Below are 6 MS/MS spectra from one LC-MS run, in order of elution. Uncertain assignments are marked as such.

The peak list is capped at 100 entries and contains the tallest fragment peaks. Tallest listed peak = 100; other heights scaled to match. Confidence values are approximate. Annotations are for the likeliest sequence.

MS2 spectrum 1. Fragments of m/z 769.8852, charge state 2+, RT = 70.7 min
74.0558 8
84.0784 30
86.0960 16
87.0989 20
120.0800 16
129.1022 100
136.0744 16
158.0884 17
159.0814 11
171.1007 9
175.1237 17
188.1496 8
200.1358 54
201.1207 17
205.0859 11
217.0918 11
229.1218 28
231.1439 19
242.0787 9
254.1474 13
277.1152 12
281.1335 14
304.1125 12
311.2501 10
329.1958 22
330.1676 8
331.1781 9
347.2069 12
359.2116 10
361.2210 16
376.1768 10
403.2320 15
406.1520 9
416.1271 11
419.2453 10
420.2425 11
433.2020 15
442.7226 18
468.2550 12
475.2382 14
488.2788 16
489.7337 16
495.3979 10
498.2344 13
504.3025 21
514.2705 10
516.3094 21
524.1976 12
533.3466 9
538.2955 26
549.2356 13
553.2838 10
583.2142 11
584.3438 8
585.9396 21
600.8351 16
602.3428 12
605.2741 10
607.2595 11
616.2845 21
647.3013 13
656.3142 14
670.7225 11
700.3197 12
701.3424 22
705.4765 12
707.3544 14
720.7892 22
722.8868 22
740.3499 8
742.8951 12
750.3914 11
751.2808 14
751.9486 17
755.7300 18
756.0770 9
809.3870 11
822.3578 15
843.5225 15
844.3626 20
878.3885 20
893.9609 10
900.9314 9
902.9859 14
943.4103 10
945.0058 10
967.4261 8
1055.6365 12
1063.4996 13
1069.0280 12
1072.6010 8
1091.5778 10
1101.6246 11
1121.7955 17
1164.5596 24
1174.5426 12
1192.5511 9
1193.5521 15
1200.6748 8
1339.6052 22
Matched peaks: imm. L/I at 86.0960, imm. F at 120.0800, y1-NH3 at 158.0884, b2 at 200.1358, b3-H2O at 329.1958, b3 at 347.2069, y3 at 403.2320, y4 at 516.3094, b6-NH3 at 701.3424, y9 at 1063.4996, y10-H2O at 1174.5426, y10 at 1192.5511, y11 at 1339.6052
Potential peptides: {"AKFEELCSDLLDR": "55%"}

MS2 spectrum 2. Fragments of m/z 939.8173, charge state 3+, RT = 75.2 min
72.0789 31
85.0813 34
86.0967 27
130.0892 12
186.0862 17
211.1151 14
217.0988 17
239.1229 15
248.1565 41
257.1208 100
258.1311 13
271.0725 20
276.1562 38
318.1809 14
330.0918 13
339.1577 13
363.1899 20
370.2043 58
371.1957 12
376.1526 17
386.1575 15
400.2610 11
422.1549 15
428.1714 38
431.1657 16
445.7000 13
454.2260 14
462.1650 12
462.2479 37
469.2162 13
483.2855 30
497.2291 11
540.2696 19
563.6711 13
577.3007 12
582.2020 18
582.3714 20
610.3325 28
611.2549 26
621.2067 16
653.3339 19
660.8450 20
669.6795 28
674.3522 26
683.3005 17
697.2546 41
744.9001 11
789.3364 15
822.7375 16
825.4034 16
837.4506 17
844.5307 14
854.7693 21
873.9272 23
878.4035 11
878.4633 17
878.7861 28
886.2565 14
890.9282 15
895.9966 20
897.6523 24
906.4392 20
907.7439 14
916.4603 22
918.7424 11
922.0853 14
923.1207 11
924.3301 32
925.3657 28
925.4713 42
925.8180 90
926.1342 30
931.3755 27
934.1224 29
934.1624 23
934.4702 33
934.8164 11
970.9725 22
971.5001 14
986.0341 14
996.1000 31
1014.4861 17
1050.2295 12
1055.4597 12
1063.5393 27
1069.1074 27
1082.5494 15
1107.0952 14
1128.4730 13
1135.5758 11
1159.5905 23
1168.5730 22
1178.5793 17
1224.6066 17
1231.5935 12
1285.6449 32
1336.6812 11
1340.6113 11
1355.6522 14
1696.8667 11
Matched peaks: nothing assigned
Potential peptides: no confident match

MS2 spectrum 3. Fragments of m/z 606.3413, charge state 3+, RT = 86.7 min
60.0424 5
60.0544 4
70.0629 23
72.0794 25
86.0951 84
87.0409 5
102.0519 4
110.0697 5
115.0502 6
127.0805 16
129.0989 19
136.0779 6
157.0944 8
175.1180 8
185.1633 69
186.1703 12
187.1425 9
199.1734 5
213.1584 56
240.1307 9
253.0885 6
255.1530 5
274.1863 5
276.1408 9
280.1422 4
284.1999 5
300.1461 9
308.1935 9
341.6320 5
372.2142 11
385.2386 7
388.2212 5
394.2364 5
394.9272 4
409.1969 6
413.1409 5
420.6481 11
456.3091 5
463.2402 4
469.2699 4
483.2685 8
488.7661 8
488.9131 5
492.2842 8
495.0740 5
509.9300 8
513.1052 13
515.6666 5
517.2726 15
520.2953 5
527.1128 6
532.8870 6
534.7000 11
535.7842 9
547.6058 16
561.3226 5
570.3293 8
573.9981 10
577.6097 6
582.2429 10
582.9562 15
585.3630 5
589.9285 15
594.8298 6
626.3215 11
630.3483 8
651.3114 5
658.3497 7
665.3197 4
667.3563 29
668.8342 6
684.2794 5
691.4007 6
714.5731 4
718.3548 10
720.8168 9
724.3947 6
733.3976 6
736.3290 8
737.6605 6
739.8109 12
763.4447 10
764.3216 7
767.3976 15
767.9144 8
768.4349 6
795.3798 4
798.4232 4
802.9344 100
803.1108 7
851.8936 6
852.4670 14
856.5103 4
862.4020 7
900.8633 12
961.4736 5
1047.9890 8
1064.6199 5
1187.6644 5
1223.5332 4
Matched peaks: nothing assigned
Potential peptides: no confident match

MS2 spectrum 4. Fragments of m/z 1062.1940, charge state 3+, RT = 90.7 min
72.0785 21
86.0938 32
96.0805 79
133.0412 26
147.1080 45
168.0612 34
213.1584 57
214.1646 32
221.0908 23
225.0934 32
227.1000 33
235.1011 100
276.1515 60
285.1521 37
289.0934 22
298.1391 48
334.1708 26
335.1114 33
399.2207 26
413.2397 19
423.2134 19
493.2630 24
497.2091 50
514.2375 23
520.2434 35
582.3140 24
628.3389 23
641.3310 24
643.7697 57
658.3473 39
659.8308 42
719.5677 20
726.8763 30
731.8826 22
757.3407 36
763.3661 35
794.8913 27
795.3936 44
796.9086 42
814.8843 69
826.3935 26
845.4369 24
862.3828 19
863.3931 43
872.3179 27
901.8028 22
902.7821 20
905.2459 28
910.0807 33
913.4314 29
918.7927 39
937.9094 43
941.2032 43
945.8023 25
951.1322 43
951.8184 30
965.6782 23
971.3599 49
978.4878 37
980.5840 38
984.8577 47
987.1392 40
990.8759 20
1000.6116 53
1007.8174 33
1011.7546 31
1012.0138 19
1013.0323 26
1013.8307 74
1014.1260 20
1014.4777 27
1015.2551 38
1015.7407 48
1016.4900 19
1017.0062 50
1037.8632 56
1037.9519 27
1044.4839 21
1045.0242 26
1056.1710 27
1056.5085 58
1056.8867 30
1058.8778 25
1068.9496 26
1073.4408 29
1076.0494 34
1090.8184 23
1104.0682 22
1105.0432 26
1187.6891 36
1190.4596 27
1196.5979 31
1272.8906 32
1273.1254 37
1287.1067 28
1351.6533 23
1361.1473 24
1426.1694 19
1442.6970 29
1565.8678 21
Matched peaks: nothing assigned
Potential peptides: unidentified

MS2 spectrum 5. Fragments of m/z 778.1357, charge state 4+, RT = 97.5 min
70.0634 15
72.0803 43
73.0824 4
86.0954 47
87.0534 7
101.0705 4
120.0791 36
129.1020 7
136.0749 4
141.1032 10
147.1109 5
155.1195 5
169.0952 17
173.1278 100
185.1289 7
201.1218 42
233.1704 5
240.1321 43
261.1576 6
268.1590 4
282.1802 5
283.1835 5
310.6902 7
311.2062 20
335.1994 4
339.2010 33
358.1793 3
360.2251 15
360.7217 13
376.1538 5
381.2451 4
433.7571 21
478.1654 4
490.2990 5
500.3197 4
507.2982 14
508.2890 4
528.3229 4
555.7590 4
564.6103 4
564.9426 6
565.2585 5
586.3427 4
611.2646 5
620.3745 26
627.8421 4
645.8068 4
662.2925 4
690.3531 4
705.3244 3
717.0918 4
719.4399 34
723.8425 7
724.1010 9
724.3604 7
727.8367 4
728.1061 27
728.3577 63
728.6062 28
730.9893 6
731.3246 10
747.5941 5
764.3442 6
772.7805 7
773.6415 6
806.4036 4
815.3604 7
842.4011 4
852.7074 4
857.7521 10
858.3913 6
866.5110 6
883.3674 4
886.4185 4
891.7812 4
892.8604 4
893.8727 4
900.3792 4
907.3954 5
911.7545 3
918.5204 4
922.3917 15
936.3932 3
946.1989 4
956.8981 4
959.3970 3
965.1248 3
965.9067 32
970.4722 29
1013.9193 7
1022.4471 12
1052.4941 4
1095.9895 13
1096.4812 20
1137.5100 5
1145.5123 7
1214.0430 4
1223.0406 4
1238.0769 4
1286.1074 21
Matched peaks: imm. P at 70.0634, imm. V at 72.0803, imm. V+i at 73.0824, imm. L/I at 86.0954, imm. N at 87.0534, imm. Q at 101.0705, imm. F at 120.0791, y1-H2O at 129.1020, y1 at 147.1109, a2 at 173.1278, b2 at 201.1218, int(PAA) at 240.1321, y2 at 261.1576, int(PAI) at 282.1802, int(VPAA) at 339.2010, int(IVF) at 360.2251, int(VPAI) at 381.2451, y6 at 690.3531, y28^4 at 728.1061, y28^4+i at 728.3577, y28^4+2i at 728.6062, precursor-H2O^4 at 773.6415, y16^2 at 893.8727, y17^2 at 922.3917, y18-H2O^2 at 956.8981, y18^2 at 965.9067, y19-NH3^2 at 1013.9193, y19^2 at 1022.4471, y20^2 at 1095.9895, y21^2 at 1145.5123, y24^2 at 1286.1074
Potential peptides: {"TVPAAVPAIVFLSGGQSEEEATLNLNAMNK + a calcium ion in place of two protons (+37.947 Da) (site open)": "40%"}

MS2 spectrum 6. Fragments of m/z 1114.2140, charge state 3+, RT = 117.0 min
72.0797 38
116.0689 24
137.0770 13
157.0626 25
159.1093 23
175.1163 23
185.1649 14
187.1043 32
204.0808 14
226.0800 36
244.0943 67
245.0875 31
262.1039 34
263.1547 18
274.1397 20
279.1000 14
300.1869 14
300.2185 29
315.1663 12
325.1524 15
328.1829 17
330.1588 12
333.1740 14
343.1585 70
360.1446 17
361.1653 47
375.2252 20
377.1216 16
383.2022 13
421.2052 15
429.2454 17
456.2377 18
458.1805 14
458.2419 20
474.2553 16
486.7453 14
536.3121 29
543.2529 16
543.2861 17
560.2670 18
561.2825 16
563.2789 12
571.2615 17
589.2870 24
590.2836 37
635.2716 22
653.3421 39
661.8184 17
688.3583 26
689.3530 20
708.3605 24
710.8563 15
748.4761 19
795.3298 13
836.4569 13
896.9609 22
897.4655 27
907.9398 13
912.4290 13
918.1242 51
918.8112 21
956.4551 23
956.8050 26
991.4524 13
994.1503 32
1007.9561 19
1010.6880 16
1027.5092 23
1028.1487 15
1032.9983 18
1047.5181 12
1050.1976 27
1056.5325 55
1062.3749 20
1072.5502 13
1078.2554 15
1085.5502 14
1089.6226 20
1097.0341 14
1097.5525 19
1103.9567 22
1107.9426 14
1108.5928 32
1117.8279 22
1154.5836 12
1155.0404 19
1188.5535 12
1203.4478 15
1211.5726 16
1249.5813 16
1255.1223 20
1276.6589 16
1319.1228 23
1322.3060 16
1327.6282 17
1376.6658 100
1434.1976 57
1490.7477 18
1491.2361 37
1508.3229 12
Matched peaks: imm. V at 72.0797, b2-H2O at 157.0626, y1 at 175.1163, b3-H2O at 244.0943, b3 at 262.1039, int(SSV) at 274.1397, b4-H2O at 343.1585, b4 at 361.1653, b5-H2O at 456.2377, b5 at 474.2553, y8^2 at 486.7453, b6-H2O at 571.2615, b6 at 589.2870, y11^2 at 653.3421, y6 at 688.3583, y12^2 at 710.8563, y15^2 at 896.9609, y15^2+i at 897.4655, y17^2 at 1047.5181, y18^2 at 1097.0341, y22-H2O^2 at 1319.1228, y23^2 at 1376.6658, y24^2 at 1434.1976, y25^2 at 1490.7477
Potential peptides: {"SSSVLDPFSLDVWDPFKDFSVHFPSELSR": "40%"}

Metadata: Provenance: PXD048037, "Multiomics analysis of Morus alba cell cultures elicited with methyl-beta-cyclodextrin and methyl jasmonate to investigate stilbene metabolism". Species sampled: Morus alba. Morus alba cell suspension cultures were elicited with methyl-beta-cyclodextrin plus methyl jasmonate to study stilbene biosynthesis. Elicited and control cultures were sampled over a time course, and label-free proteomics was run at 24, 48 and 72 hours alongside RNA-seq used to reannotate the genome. Digest: trypsin. MS/MS on 6550 iFunnel Q-TOF LC/MS, fragmentation by CID.